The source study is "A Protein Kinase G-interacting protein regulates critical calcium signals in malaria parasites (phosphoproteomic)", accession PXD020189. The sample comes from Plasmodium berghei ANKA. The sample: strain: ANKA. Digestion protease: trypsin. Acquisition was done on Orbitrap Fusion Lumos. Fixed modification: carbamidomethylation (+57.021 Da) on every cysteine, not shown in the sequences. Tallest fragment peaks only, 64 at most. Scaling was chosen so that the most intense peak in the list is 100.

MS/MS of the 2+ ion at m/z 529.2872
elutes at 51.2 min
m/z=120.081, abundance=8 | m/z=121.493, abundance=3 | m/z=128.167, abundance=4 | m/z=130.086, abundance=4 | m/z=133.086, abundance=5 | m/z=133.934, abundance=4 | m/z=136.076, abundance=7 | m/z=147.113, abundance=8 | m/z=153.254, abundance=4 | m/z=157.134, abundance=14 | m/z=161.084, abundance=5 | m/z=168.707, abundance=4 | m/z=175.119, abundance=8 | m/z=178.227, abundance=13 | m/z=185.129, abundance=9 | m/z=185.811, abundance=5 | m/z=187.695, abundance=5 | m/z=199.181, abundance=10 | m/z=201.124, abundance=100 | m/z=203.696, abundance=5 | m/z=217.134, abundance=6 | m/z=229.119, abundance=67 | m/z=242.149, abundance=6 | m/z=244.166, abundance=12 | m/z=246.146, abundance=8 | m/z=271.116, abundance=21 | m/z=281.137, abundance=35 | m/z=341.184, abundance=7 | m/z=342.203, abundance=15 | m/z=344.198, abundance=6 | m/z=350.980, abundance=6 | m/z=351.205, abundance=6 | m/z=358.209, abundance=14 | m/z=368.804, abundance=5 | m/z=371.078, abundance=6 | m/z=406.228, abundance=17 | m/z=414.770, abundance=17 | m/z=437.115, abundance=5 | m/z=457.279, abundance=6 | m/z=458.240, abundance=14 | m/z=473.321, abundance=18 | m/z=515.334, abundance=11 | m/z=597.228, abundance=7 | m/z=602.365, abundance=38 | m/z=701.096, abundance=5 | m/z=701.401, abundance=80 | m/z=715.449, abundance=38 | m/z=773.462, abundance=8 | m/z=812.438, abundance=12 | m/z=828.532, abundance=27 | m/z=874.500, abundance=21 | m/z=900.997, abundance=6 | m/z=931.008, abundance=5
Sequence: DLQPFVNPK
Confidence: confident, 99%
PTMs: none; Formula: C49H76N12O14; Calculated mass: 1056.5604 Da; Mass error: -0.5 ppm; Intensity explained: 45%; Cleavages seen: 6 of 8; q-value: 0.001; Protein's organism: Plasmodium berghei; Precursor neutral mass: 1056.560 Da; Order not fixed by the main ion series: D1-L2, P4-F5
Peak labels:
  201.124 a2
  701.401 y6
  229.119 b2
  458.240 int. PFVN
  358.209 y3
  244.166 y2
  812.438 y7-NH3
  147.113 y1
  120.081 F immonium
  341.184 y3-NH3
  351.205 y6(2+)
  344.198 int. PFV
  457.279 y4
  242.149 int. LQ
  130.086 y1-NH3